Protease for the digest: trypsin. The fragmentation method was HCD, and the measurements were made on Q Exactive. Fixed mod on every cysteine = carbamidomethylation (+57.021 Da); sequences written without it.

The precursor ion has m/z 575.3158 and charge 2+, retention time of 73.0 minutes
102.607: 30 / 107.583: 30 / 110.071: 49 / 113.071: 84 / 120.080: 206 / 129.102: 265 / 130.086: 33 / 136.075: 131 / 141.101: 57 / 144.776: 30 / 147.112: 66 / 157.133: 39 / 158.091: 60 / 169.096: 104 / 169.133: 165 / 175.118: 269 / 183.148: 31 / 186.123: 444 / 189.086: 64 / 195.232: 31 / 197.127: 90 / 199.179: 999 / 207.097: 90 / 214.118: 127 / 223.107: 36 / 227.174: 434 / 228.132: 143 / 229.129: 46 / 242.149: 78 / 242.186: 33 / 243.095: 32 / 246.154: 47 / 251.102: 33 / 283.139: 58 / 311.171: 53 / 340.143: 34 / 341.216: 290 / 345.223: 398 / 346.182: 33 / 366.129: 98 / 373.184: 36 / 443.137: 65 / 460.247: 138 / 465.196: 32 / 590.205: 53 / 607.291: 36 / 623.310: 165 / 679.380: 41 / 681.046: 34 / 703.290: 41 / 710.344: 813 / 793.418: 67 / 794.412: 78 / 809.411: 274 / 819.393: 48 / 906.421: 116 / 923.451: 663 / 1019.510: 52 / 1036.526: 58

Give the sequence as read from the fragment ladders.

Precursor neutral mass is 1148.617 Da (m/z 575.3158, charge state 2+).

The y series goes from the C-terminus, and its starting value is water plus a proton (19.018):
y1 175.118: +156.100 = R
y2 246.154: +71.036 = A
y3 345.223: +99.069 = V
y4 460.247: +115.024 = D
y5 623.310: +163.063 = Y
y6 710.344: +87.034 = S
y7 809.411: +99.067 = V
y8 923.451: +114.040 = N
y9 1036.526: +113.075 = L/I
End of the y ladder to MH+: 113.10 = L/I

b ions in order from the N-terminus, measured from a proton (1.007):
b2 227.174: +226.167 = possibly L/I + L/I
b3 341.216: +114.042 = N

Sequence matched: LLNVSYDVAR (theoretical mass 1148.619 Da). The masses do not tell L from I, so that choice is not read from the ladders.

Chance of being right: 99%
Explained peaks: 199.179 a2, 710.344 y6, 923.451 y8, 186.123 internal NV-CO, 227.174 b2, 345.223 y3, 341.216 b3, 809.411 y7, 175.118 y1, 623.310 y5, 228.132 internal LN, 460.247 y4, 136.075 imm Y, 214.118 internal NV, 906.421 y8-NH3, 366.129 internal SYD, 158.091 y1-NH3, 1036.526 y9, 1019.510 y9-NH3, 246.154 y2, 229.129 y2-NH3, 223.107 internal SY-CO, 251.102 internal SY, 465.196 internal VSYD